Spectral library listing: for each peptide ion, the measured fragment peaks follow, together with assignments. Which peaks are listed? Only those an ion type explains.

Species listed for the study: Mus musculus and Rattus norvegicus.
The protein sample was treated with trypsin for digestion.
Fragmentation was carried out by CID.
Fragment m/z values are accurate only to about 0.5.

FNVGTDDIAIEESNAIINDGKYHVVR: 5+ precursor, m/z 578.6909
262.3 (2) b2
529.5 (13) y14^3+
600.8 (13) y10^2+
609.5 (54) y16-18^3+
615.5 (49) y16^3+
653.3 (100) y17^3+
657.6 (9) y11^2+
677.0 (80) y18^3+
749.3 (17) b7
793.6 (6) y14^2+
862.4 (10) b8
863.4 (3) b8 isotope
916.4 (3) b9-17
922.7 (9) y16^2+
933.4 (6) b9
934.5 (3) b9 isotope
Confidence in the match: very high, 99%

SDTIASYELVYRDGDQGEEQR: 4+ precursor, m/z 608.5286
303.3 (4) y2
417.2 (3) b4
432.1 (6) y3
561.3 (4) y4
618.3 (13) y5
668.0 (9) y11-18^2+
672.4 (14) y17^3+
676.9 (100) y11^2+
710.3 (41) y18^3+
726.5 (61) y12^2+
743.9 (9) y19^3+
783.0 (29) y13^2+
847.6 (6) y14^2+
849.3 (9) b8-18
867.5 (13) b8
962.5 (8) b9-18
980.4 (9) b9
1008.1 (9) y17^2+
Confidence in the match: very high, 99%

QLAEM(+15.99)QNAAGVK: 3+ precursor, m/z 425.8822
147.1 (15) y1
286.2 (31) y3-17
295.2 (38) b3-18 or b5^2+
303.4 (60) y3
374.3 (86) y4
375.4 (13) y4 isotope
445.3 (100) y5
451.8 (40) b8^2+
482.4 (17) y9^2+
487.3 (51) b9^2+
517.8 (26) y10^2+
542.4 (12) y6-17
572.3 (17) b5-17
589.4 (22) b5
687.4 (35) y7
Confidence in the match: very high, 99%

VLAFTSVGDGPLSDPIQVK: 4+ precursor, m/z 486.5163
185.1 (3) a2
213.1 (4) b2
292.8 (29) y5^2+
374.3 (5) y3
403.3 (11) a4
431.2 (3) b4
498.8 (6) y9^2+
522.9 (9) b11^2+
527.3 (10) y10^2+
532.4 (4) b5
584.4 (41) y5
585.3 (9) y5 isotope
601.3 (27) b6-18
602.3 (5) b6-18 isotope
604.5 (30) y12-18^2+
613.5 (100) y12^2+
619.4 (13) b6
620.4 (5) b6 isotope
663.0 (9) y13^2+
699.4 (9) y6
718.4 (6) b7
786.5 (9) y7
947.5 (4) b10
Confidence in the match: very high, 99%

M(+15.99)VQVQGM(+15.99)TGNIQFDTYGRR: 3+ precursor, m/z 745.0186
247.1 (5) b2
375.1 (15) b3
474.2 (10) b4
652.3 (5) y5
714.5 (17) y12^2+
788.1 (10) y13^2+
816.6 (100) y14^2+
880.6 (88) y15^2+
890.3 (5) b8-17
930.1 (95) y16^2+
994.2 (97) y17^2+
1043.8 (5) y18^2+
Confidence in the match: very high, 99%